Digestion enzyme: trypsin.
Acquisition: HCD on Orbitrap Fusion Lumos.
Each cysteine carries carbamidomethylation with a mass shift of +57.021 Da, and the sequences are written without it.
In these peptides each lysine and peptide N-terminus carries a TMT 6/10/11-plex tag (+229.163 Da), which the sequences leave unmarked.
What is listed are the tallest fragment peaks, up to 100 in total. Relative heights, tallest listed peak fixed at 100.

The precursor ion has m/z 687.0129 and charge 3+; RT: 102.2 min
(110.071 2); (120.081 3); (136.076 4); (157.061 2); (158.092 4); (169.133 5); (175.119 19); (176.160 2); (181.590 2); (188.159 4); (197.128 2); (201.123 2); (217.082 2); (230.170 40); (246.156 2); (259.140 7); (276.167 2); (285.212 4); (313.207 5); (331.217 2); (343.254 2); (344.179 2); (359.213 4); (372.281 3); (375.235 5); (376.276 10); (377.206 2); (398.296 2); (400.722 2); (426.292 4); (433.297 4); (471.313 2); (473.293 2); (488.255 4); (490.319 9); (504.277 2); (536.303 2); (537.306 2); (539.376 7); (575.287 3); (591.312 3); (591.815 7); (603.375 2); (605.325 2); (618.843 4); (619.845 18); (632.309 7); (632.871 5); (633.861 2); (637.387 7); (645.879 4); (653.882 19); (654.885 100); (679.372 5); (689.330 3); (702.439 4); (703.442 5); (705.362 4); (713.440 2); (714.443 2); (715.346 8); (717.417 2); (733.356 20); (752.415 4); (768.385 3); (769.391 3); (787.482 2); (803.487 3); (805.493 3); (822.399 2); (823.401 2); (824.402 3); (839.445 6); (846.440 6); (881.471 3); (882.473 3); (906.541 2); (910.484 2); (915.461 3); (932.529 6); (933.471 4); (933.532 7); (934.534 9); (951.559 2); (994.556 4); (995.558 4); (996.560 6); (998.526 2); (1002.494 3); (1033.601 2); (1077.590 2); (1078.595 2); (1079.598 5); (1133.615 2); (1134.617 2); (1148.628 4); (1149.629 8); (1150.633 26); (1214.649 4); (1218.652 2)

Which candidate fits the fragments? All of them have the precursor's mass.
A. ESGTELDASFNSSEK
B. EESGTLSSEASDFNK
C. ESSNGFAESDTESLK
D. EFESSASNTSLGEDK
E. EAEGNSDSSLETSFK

Candidate B, EESGTLSSEASDFNK.

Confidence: 99%
Matched peaks: y1 376.276, y2 490.319, y3 637.387, y4 752.415, y5 839.445, y6 910.484, b1 359.213, b2 488.255, b3 575.287, b4 632.309, b5 733.356, b6 846.440, b7 933.471, y2-17 473.293, y11-18^2+ 705.362, b5-18 715.346, b7-18 915.461, b8-18 1002.494, a1 331.217, Imm-F 120.081, intact tag 230.170
Likely co-fragmented peptide: M[Oxidation]LLYTEVTR (2+, m/z 685.88): y1 175.119, y2 276.167, y3 375.235, y4 504.277, b3 603.375, y5 605.325, y6 768.385, y7 881.471, y8 994.556